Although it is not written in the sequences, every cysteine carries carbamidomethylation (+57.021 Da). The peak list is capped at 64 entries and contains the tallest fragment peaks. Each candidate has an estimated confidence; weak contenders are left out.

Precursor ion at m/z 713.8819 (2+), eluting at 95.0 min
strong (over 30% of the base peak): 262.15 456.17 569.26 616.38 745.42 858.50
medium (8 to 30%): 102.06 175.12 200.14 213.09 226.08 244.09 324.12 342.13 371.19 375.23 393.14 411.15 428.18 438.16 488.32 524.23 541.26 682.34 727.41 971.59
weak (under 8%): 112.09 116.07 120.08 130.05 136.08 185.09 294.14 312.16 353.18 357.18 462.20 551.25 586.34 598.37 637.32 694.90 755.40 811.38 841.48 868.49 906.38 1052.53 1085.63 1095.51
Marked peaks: 569.26 = b5, 745.42 = y6, 858.50 = y7, 456.17 = b4, 262.15 = y2, 616.38 = y5, 244.09 = int(EN), 375.23 = y3, 488.32 = y4, 175.12 = y1, 102.06 = E immonium, 226.08 = int(EN-18), 213.09 = b2, 428.18 = a4, 324.12 = b3-18, 342.13 = b3, 971.59 = y8, 682.34 = b6, 438.16 = b4-18, 541.26 = a5, 727.41 = y6-18, 371.19 = int(LEQ), 185.09 = a2, 551.25 = b5-18, 598.37 = y5-18, 357.18 = int(ENL), 841.48 = y7-17, 112.09 = R-17 immonium, 1085.63 = y9, 811.38 = b7, 1052.53 = b9, 353.18 = int(LEQ-18)
Putative IDs: {"[-17.0265]-QTENLLEQLISR": "confident"}
Modified residues: cyclisation to pyroglutamate on the N-terminus
Formula: C61H103N17O22
Theoretical neutral mass: 1425.7464 Da
Precursor mass error: +2.0 ppm
Explained intensity: 89%
From protein: BPI fold containing family A member 2 (BPIFA2, A0A452ELD7)
Taxon: Capra hircus
Neutral mass: 1425.749 Da
Order not shown by the fragments: Q1-T2

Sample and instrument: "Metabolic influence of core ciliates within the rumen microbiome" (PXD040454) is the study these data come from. This sample is of Capra hircus origin. The enzyme used for digestion was trypsin. The instrument in this experiment was Q Exactive HF.